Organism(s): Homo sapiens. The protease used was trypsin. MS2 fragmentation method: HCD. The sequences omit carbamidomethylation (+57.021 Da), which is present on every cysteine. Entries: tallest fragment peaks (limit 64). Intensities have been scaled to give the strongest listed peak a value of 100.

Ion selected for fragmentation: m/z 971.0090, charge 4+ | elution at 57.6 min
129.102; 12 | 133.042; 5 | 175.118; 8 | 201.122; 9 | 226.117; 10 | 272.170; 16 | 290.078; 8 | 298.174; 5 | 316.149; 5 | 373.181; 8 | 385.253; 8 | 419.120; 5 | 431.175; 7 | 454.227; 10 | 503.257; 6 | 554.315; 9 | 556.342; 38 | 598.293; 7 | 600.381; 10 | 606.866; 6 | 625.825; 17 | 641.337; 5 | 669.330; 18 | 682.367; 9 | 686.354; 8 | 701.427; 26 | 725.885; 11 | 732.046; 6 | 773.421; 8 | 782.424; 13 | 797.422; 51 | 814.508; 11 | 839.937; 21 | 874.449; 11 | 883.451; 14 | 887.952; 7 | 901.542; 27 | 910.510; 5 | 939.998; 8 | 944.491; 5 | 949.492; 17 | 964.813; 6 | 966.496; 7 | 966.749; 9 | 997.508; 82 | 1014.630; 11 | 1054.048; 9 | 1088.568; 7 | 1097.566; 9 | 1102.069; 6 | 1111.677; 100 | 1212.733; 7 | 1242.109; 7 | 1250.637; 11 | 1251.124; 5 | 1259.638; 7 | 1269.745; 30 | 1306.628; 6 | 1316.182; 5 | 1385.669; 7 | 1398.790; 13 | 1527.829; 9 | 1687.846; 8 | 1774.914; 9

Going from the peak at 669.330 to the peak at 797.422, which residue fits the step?
The two peaks differ by 128.092; this matches lysine (K), residue mass 128.095.

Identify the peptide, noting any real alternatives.
SREPQAKPQLDLSIDSLDLSCEEGTPLSITSKLPR, probability 0.99

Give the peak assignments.
| m/z | ion |
|---|---|
| 133.042 | imm(C(cam)) |
| 175.118 | y1 |
| 201.122 | int. LS |
| 226.117 | int. PQ |
| 272.170 | y2 |
| 290.078 | int. CE |
| 298.174 | int. PLS |
| 316.149 | int. DLS |
| 373.181 | b3 |
| 385.253 | y3 |
| 419.120 | int. CEE |
| 431.175 | int. DSLD |
| 454.227 | int. PQLD |
| 503.257 | b9-NH3^2 |
| 556.342 | y10^2 |
| 598.293 | b5 |
| 600.381 | y5 |
| 606.866 | y11^2 |
| 625.825 | b11^2 |
| 641.337 | a6 |
| 669.330 | b6 |
| 682.367 | b12^2 |
| 701.427 | y6 |
| 725.885 | b13^2 |
| 732.046 | b20^3 |
| 773.421 | b14-H2O^2 |
| 782.424 | b14^2 |
| 797.422 | b7 |
| 814.508 | y7 |
| 839.937 | b15^2 |
| 874.449 | b16-H2O^2 |
| 883.451 | b16^2 |
| 887.952 | y16^2 |
| 901.542 | y8 |
| 939.998 | b17^2 |
| 944.491 | y17^2 |
| 966.496 | precursor-H2O^4 |
| 966.749 | precursor-NH3^4 |
| 997.508 | b18^2 |
| 1014.630 | y9 |
| 1054.048 | b19^2 |
| 1088.568 | b20-H2O^2 |
| 1097.566 | b20^2 |
| 1102.069 | y20^2 |
| 1111.677 | y10 |
| 1212.733 | y11 |
| 1242.109 | b22^2 |
| 1250.637 | b11 |
| 1251.124 | y23-NH3^2 |
| 1259.638 | y23^2 |
| 1269.745 | y12 |
| 1306.628 | b23^2 |
| 1316.182 | y24^2 |
| 1385.669 | b25^2 |
| 1398.790 | y13 |
| 1527.829 | y14 |
| 1687.846 | y15 |

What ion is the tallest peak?
The ion at m/z 1111.677 is y10, corresponding to the last 10 residues (PLSITSKLPR), charge 1+.

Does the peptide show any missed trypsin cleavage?
n = 2; after R2 and K32.

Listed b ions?
b3, b5, b6, b7, b11, b12, b13, b14, b15, b16, b17, b18, b19, b20, b22, b23 and b25.